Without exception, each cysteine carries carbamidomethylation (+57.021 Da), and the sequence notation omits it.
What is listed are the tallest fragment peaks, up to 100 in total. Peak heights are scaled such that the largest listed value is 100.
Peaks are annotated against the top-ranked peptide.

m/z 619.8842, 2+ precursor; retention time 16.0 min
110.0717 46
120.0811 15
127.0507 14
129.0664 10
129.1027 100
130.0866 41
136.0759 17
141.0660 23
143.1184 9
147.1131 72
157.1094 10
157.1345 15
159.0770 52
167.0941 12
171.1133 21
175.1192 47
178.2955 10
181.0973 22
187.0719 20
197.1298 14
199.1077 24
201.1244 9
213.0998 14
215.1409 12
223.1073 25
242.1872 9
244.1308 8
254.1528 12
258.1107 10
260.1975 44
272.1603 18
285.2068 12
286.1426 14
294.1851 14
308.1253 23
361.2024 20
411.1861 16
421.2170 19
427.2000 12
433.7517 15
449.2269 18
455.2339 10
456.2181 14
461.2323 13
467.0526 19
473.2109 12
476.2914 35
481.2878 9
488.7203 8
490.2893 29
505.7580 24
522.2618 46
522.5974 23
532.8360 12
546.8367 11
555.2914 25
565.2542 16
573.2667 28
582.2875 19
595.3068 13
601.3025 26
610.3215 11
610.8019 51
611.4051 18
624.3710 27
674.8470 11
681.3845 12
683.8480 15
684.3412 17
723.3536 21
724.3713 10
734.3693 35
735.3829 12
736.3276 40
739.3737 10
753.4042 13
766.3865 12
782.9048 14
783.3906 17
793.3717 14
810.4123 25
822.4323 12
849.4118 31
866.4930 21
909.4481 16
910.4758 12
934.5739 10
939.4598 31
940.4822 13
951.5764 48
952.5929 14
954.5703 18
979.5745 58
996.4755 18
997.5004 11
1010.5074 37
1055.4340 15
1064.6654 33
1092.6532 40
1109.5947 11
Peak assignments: 147.11 (y1 +K) | 260.20 (y2 +L) | 954.57 (y9) | 285.21 (b2 +RK) | 624.37 (b5 +PLE) | 866.49 (b8 +QGG) | 433.75 (b8 2+) | 979.57 (b9 +L) | 490.29 (b9 2+) | 1092.65 (b10 +L) | 546.84 (b10 2+) | 129.10 (y1-H2O) | 130.09 (y1-NH3) | 242.19 (y2-H2O) | 1064.67 (y10-H2O) | 532.84 (y10-H2O 2+) | 481.29 (b9-H2O 2+) | 951.58 (a9) | 582.29 (int(PLEQGG))
Call: RKPLEQGGLLK 90%
Modifications: none; Formula: C55H99N17O15; Theoretical neutral mass: 1237.7507 Da; Mass error: +2.6 ppm; Matched intensity: 29%; Order taken from the database: R1-K2, P3-E5, Q6-G8

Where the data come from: Proteolysis: trypsin. The peptide ions were fragmented by HCD; the mass spectrometer was Orbitrap Fusion Lumos.